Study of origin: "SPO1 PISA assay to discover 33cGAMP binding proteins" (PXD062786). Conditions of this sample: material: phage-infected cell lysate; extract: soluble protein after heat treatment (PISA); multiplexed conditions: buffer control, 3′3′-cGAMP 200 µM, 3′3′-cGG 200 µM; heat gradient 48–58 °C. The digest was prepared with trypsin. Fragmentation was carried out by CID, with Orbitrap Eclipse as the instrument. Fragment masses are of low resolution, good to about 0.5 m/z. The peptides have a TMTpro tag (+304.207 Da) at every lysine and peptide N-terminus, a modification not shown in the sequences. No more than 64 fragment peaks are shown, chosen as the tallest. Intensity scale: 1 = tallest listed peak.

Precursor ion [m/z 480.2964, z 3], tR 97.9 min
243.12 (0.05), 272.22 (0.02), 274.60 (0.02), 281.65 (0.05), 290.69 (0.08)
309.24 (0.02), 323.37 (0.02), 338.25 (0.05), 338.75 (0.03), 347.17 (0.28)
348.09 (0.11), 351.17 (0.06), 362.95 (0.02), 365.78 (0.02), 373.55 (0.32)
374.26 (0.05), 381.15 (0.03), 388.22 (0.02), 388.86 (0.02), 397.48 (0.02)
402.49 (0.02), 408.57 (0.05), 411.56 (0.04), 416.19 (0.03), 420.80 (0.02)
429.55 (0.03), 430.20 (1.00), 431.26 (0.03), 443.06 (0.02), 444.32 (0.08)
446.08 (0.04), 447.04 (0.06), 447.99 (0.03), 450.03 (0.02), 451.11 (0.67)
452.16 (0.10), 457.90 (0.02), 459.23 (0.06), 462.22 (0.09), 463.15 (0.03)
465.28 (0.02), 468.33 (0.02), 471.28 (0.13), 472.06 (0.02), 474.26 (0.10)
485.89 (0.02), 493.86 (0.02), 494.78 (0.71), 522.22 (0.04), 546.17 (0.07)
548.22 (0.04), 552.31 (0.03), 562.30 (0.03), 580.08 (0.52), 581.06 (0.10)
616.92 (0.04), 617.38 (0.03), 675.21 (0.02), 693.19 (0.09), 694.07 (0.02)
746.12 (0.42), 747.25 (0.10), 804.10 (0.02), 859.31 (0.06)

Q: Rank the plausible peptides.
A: IQAELEK, highly likely

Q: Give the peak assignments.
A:
b5^2+: 430.20
b6^2+: 494.78
y1: 451.11
y2: 580.08
b4: 746.12
b4^2+: 373.55
y3^2+: 347.17
y2 isotope: 581.06
y1 isotope: 452.16
precursor-H2O^3+: 474.26
b4 isotope: 747.25
y3: 693.19
y2^2+: 290.69
b2: 546.17
b5: 859.31
y5^2+: 447.04
y4^2+: 411.56
y3 isotope: 694.07